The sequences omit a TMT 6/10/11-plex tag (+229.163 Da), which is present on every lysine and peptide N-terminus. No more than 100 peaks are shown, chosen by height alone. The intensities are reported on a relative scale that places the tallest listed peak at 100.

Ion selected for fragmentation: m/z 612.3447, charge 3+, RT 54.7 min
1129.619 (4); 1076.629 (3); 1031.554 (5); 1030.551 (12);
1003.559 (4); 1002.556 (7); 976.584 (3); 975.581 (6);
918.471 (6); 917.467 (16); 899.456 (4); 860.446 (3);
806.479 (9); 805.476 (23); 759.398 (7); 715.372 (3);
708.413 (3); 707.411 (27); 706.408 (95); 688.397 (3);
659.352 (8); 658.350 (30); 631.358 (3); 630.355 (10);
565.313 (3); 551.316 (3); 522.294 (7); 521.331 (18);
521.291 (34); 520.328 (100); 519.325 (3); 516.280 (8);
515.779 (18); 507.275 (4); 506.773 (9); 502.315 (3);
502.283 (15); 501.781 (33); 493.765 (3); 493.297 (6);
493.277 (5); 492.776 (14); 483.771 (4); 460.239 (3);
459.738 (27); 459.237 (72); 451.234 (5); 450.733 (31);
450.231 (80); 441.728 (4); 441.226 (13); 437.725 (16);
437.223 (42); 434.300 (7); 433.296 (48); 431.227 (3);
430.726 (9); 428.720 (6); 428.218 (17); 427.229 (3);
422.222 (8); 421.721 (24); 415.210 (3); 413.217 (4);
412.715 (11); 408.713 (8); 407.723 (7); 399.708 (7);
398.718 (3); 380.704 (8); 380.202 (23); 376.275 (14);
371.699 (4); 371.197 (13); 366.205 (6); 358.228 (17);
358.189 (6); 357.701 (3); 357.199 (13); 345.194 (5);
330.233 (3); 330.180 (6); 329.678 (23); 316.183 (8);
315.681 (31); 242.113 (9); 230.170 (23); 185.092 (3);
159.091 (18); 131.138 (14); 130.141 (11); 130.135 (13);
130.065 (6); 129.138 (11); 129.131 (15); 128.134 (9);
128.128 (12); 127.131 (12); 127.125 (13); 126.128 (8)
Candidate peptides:
  QYHTTGLVWSGK 99%
Modifications: only the fixed ones
Chemical formula: C79[13C]8H133N19[15N]2O22
Theoretical neutral mass: 1834.0143 Da
Precursor mass error: -1.1 ppm
Intensity explained: 78%
Backbone bonds with an ion: 11 of 11
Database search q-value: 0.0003
Source protein: Adenylyl cyclase-associated protein (capt, Q9VPX6)
Taxon: Drosophila melanogaster
Precursor neutral mass: 1834.012 Da
Order taken from the database: none
Annotation: {"376.28": "y1", "433.30": "y2", "520.33": "y3", "706.41": "y4", "805.48": "y5", "975.58": "y7", "1076.63": "y8", "358.23": "b1", "521.29": "b2", "658.35": "b3", "329.68": "b3(2+)", "759.40": "b4", "380.20": "b4(2+)", "860.45": "b5", "430.73": "b5(2+)", "917.47": "b6", "459.24": "b6(2+)", "1030.55": "b7", "515.78": "b7(2+)", "1129.62": "b8", "565.31": "b8(2+)", "502.32": "y3-H2O", "688.40": "y4-H2O", "345.19": "y4-NH3(2+)", "371.20": "b4-H2O(2+)", "421.72": "b5-H2O(2+)", "899.46": "b6-H2O", "450.23": "b6-H2O(2+)", "506.77": "b7-H2O(2+)", "330.23": "a1", "493.30": "a2", "630.36": "a3", "1002.56": "a7", "159.09": "Imm-W", "230.17": "whole tag", "126.13": "reporter", "127.13": "reporter", "127.13": "reporter", "128.13": "reporter", "128.13": "reporter", "129.13": "reporter", "129.14": "reporter", "130.14": "reporter", "130.14": "reporter", "131.14": "reporter", "330.18": "b3(2+)+i", "371.70": "b4-H2O(2+)+i", "380.70": "b4(2+)+i", "422.22": "b5-H2O(2+)+i", "431.23": "b5(2+)+i", "434.30": "y2+i", "450.73": "b6-H2O(2+)+i", "451.23": "b6-H2O(2+)+2i", "459.74": "b6(2+)+i", "460.24": "b6(2+)+2i", "507.28": "b7-H2O(2+)+i", "516.28": "b7(2+)+i", "521.33": "y3+i", "522.29": "b2+i", "631.36": "a3+i", "659.35": "b3+i", "707.41": "y4+i", "708.41": "y4+2i", "806.48": "y5+i", "918.47": "b6+i", "976.58": "y7+i", "1003.56": "a7+i", "1031.55": "b7+i"}

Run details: Sample species: Drosophila melanogaster. Sample details: run type: fraction series; strain: w1118; material: thorax (skeletal muscle), male; mixed conditions: age 1 week and 8 weeks; fraction: 4. Enzyme used for proteolysis: trypsin. Mass spectrometer: Orbitrap Fusion. Fragmentation method: HCD.